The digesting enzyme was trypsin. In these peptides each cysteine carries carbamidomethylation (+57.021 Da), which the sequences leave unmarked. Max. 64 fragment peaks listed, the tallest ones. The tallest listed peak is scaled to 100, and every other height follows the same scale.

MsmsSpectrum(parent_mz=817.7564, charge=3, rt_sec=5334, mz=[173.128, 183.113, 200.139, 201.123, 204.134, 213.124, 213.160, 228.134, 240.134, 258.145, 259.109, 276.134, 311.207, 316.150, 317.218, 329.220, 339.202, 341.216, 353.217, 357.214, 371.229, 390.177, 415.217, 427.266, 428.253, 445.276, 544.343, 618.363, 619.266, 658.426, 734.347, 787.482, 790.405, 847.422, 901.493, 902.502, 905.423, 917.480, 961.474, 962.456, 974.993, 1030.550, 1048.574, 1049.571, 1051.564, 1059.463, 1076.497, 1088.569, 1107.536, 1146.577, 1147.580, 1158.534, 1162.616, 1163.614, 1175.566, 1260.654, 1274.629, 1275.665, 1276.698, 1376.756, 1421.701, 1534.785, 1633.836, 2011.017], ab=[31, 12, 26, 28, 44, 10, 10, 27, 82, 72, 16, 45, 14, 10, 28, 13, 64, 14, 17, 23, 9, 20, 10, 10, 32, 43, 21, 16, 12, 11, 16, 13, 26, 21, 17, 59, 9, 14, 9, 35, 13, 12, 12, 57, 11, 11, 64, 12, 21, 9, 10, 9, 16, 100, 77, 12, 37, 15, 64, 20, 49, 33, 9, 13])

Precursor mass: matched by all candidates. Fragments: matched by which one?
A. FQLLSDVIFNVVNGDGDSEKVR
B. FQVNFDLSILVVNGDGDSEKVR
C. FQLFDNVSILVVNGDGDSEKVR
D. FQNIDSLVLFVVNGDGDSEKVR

Answer: D
The b and y ions that match come to 10 for A, 10 for B, 10 for C and 17 for D.

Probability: 0.99
Peak labels: y5+ (618.363); y7+ (790.405); y8+ (905.423); y9+ (962.456); y10+ (1076.497); y11+ (1175.566); y12+ (1274.629); y13+ (1421.701); y14+ (1534.785); y15+ (1633.836); y18++ (974.993); y20++ (1088.569); b2+ (276.134); b3+ (390.177); b8+ (917.480); b9+ (1030.550); b11+ (1276.698); y10-NH3+ (1059.463); y11-NH3+ (1158.534); b2-NH3+ (259.109); int. IDS (316.150); int. DSLV (415.217)
Looks chimeric with: GVTVLNFDELVQLGK, 2+, precursor 816.45. Ions: y2+ (204.134); b3+ (258.145); y3+ (317.218); b4+ (357.214); y4+ (445.276); y5+ (544.343); y8+ (901.493); y9+ (1048.574); y10+ (1162.616)